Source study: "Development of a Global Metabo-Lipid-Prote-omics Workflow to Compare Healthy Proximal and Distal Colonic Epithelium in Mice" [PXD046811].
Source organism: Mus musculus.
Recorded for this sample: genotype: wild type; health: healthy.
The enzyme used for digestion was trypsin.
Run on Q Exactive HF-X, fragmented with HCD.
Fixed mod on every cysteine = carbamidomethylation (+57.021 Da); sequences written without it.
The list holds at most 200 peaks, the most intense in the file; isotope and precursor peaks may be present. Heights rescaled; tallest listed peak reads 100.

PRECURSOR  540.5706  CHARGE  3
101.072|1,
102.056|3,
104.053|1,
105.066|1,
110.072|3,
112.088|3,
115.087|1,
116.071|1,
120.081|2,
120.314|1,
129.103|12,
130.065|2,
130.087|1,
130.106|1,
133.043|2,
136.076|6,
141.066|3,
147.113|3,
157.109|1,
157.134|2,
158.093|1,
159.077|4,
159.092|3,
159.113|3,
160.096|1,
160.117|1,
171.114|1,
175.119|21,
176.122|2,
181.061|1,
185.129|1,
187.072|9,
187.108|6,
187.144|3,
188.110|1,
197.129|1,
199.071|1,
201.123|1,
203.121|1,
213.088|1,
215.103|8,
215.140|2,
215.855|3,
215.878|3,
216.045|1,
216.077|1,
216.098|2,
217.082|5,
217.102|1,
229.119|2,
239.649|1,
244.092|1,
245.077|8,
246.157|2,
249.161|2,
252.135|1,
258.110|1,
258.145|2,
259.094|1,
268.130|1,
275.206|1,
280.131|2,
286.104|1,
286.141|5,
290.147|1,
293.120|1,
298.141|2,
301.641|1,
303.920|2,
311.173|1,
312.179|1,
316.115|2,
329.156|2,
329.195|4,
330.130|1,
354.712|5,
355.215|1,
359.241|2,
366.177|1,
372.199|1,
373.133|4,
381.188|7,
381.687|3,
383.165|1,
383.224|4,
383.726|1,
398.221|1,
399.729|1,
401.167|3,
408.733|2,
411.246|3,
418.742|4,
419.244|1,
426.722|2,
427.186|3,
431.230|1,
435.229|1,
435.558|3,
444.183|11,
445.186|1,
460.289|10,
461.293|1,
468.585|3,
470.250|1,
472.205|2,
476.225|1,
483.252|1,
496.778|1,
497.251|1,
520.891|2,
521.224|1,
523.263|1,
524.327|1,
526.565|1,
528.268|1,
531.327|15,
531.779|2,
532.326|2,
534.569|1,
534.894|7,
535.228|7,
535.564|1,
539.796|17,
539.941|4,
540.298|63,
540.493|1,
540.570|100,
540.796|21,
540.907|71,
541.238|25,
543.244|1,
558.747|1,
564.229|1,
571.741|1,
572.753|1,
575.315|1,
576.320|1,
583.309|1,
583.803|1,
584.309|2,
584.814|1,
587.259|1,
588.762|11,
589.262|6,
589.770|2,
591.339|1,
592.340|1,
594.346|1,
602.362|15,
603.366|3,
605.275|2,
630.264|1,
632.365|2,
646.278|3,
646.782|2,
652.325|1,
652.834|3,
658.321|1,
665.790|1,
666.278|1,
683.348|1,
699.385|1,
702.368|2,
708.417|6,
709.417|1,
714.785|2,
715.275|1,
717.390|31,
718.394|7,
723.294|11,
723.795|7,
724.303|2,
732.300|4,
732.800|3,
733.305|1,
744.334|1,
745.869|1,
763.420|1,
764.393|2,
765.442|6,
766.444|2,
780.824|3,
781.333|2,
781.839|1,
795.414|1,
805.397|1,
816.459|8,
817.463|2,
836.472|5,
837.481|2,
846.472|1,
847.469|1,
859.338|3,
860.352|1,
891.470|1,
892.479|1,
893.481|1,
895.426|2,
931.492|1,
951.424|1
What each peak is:
ion	m/z
y1 +R	175.12
y2 +D	290.15
y3 +W	476.23
y4 +E	605.28
y5++ +R	381.19
y8++ +WND	588.76
y9++ +D	646.28
y11++ +GD	732.30
b3 +RGD	329.16
b4 +D	444.18
b5 +W	630.26
b7 +ND	859.34
b11++	723.29
y1-H2O	157.11
y1-NH3	158.09
y4-H2O	587.26
y5-NH3	744.33
b9-NH3++	564.23
b11-NH3++	714.79
p-H2O+++	534.57
p-NH3+++	534.89
p+++	540.57
imm(E)	102.06
imm(R-NH3)	112.09
imm(W)	159.09
imm(W) iso1	160.10
y1 iso1	176.12
y5++ iso1	381.69
b4 iso1	445.19
p-NH3+++ iso1	535.23
p-NH3+++ iso2	535.56
p+++ iso1	540.91
p+++ iso2	541.24
y8++ iso1	589.26
y8++ iso2	589.77
y9++ iso1	646.78
b11++ iso1	723.80
b11++ iso2	724.30
y11++ iso1	732.80
y11++ iso2	733.31
Suggested sequence: RGDDWNDREWDR
Certainty: near certain
PTMs: none; Formula: C67H94N24O24; Precursor mass error: +1.7 ppm; Matched intensity: 41%; Cleavages seen: 9 of 11; Species: Mus musculus; Precursor neutral mass: 1618.690 Da